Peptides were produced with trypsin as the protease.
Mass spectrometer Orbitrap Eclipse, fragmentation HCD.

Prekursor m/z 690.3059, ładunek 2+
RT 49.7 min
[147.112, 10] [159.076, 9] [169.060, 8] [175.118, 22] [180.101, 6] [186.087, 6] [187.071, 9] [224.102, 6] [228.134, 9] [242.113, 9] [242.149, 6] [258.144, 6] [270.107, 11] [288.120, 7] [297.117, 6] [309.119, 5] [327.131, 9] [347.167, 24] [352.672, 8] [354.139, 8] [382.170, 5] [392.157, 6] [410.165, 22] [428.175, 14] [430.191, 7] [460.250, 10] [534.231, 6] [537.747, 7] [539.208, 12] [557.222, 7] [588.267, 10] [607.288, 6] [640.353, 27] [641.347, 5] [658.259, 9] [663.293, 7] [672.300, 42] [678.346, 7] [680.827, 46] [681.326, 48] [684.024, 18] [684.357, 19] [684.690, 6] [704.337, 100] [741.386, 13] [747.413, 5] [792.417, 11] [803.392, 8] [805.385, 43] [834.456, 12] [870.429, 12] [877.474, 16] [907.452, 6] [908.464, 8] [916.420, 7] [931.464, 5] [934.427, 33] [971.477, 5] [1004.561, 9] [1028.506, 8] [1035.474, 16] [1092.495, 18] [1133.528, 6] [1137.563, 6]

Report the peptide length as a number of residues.
The peptide is 13 residues long.

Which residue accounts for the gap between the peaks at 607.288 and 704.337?
Gap: 97.049 | Match: proline (P) | Residue mass: 97.053

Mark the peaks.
{"175.12": "y1", "347.17": "y3", "460.25": "y4", "607.29": "y5", "704.34": "y6", "352.67": "y6^2", "805.39": "y7", "934.43": "y8", "1035.47": "y9", "1092.50": "y10", "187.07": "b2", "288.12": "b3", "741.39": "y7-CH4SO", "870.43": "y8-CH4SO", "916.42": "y8-H2O", "971.48": "y9-CH4SO", "537.75": "y10-H2O^2", "588.27": "y11-H2O^2", "169.06": "b2-H2O", "270.11": "b3-H2O", "327.13": "b4-H2O", "428.18": "b5-H2O", "557.22": "b6-H2O", "159.08": "a2"}

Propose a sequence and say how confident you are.
1. EGTGTETPM[Oxidation]IGDR [confident, 99%]

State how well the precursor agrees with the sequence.
By calculation the m/z is 690.3090, which means an error of -4.5 ppm.

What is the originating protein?
peptidylprolyl isomerase (A0A8C2MV34), residues 40 to 52 (other genes whose proteins hold it: 1).

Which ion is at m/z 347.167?
m/z 347.167 is identified as y3, representing the last 3 residues (GDR), charge 1+.